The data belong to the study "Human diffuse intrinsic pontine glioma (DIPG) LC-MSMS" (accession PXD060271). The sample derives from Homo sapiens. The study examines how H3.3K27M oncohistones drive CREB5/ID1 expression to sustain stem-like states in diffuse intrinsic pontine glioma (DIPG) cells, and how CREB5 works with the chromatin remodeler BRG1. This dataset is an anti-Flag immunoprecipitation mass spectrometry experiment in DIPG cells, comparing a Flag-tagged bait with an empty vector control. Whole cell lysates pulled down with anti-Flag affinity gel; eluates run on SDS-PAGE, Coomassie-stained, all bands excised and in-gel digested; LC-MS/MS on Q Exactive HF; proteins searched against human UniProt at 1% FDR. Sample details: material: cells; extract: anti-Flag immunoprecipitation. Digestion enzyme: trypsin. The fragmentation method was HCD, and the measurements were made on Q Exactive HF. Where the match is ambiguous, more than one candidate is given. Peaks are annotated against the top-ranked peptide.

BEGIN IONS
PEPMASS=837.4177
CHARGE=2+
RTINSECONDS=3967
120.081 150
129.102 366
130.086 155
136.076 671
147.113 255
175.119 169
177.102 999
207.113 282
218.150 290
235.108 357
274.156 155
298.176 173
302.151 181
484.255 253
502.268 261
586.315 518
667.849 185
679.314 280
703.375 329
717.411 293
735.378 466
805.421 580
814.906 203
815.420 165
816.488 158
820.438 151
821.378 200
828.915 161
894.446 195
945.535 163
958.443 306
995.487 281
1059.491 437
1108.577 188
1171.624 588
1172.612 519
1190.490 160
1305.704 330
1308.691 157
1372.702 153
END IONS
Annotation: 147.113 = y1 +K; 218.150 = y2 +A; 821.378 = y7; 958.443 = y8 +H; 1059.491 = y9 +T; 1372.702 = y12 +SLL; 735.378 = y13++ +P; 302.151 = b2 +[Carbamidomethyl]-FP; 502.268 = b4 +SL; 484.255 = b8++; 679.314 = b11++ +ENM[Oxidation]; 129.102 = y1-H2O; 130.086 = y1-NH3; 894.446 = y8-CH4SO; 995.487 = y9-CH4SO; 1108.577 = y10-CH4SO; 1308.691 = y12-CH4SO; 703.375 = y13-CH4SO++; 177.102 = a1; 274.156 = a2; 805.421 = parent-CH4SO++; 828.915 = parent-NH3++; 298.176 = int. PSL; 120.081 = imm(F)
Rank 1: [Carbamidomethyl]-FPSLLTHNENM[Oxidation]VAK
Posterior probability: 0.75
Neutral mass: 1672.821 Da